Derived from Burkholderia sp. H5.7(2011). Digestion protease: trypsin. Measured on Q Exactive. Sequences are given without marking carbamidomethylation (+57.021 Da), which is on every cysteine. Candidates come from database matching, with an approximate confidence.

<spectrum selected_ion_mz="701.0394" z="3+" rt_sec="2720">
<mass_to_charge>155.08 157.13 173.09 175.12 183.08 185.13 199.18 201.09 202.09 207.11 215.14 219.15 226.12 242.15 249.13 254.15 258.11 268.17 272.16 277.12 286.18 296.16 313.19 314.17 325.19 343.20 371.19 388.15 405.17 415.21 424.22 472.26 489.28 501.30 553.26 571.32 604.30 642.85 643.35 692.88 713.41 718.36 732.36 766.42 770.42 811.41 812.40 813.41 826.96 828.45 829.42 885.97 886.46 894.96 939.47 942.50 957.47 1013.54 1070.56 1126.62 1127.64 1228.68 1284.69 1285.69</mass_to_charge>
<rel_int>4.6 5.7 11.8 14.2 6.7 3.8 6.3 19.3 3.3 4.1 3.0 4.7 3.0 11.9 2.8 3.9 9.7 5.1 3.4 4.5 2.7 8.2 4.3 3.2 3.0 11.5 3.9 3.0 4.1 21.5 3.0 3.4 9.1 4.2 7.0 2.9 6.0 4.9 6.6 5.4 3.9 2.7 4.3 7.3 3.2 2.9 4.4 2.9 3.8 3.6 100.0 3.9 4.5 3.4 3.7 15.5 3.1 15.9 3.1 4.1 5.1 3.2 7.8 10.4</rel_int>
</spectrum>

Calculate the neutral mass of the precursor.
2100.096 Da = 3 × (m/z − 1.00728).

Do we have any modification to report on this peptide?
No, there is none to report.

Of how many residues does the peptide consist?
It has 19 residues.

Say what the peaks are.
y1 = 175.12; y4 = 489.28; y5 = 604.30; y6 = 732.36; y7 = 829.42; y7^2 = 415.21; y8 = 942.50; y9 = 1013.54; y10 = 1126.62; y12 = 1284.69; y12^2 = 642.85; b2 = 201.09; b3 = 314.17; y7-H2O = 811.41; y7-NH3 = 812.40; b2-H2O = 183.08; b3-H2O = 296.16; b4-H2O = 424.22; b5-H2O = 553.26; b9-H2O = 957.47; a2 = 173.09; a3 = 286.18; int(AL-CO) = 157.13; int(AL) = 185.13; int(TL) = 215.14; int(PQ) = 226.12; int(LQ) = 242.15; int(EF-CO) = 249.13; int(GTL-H2O) = 254.15; int(QE) = 258.11; int(GTL) = 272.16; int(EF) = 277.12; int(ALQ) = 313.19; int(GTLA) = 343.20; y12^2 iso1 = 643.35; y12 iso1 = 1285.69

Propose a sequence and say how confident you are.
EALQEFVGTLAIPQDAKDR
How sure: very strong
Could also be: none

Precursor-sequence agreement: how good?
theoretical_mz=701.0357; error=+5.3 ppm.

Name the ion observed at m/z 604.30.
The identity of the m/z 604.30 peak is y5: the last 5 residues (DAKDR), charge 1+.

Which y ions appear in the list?
y1, y4, y5, y6, y7, y8, y9, y10 and y12.